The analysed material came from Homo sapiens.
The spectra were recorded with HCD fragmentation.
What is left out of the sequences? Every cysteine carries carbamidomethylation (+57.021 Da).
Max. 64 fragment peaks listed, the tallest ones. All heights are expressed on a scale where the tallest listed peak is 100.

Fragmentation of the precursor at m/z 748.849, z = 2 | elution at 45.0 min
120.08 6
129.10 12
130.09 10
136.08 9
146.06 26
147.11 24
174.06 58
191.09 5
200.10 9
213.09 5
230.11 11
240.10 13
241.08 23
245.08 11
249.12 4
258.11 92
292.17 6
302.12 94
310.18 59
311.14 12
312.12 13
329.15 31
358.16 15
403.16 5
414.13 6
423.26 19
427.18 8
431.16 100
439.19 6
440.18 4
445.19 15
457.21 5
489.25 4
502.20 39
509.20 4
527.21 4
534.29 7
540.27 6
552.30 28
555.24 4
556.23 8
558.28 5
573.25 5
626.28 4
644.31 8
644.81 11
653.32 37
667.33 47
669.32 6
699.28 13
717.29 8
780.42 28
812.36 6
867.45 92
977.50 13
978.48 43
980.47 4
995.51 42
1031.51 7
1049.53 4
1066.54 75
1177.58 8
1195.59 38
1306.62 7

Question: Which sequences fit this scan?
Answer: [+42.0106]-MQEAQSIDEIYK, 0.99

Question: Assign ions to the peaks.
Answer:
y1: 147.11
y2: 310.18
y3: 423.26
y4: 552.30
y5: 667.33
y6: 780.42
y7: 867.45
y8: 995.51
y9: 1066.54
y10: 1195.59
b1: 174.06
b2: 302.12
b3: 431.16
b4: 502.20
b6: 717.29
y1-H2O: 129.10
y1-NH3: 130.09
y2-H2O: 292.17
y4-H2O: 534.29
y8-H2O: 977.50
y8-NH3: 978.48
y8-H2O++: 489.25
y10-H2O: 1177.58
y11-NH3: 1306.62
y11-H2O++: 653.32
b3-NH3: 414.13
b6-H2O: 699.28
b7-H2O: 812.36
a1: 146.06
a3: 403.16
int AQ: 200.10
int QE-CO: 230.11
int QE-H2O: 240.10
int DE: 245.08
int QE: 258.11
int QEA-H2O: 311.14
int QEA: 329.15
int IDE: 358.16
int SIDE: 445.19
int QEAQ: 457.21
imm(Y): 136.08

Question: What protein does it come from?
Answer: COP9 signalosome complex subunit 5 (COPS5, Q92905), residues 19 to 30.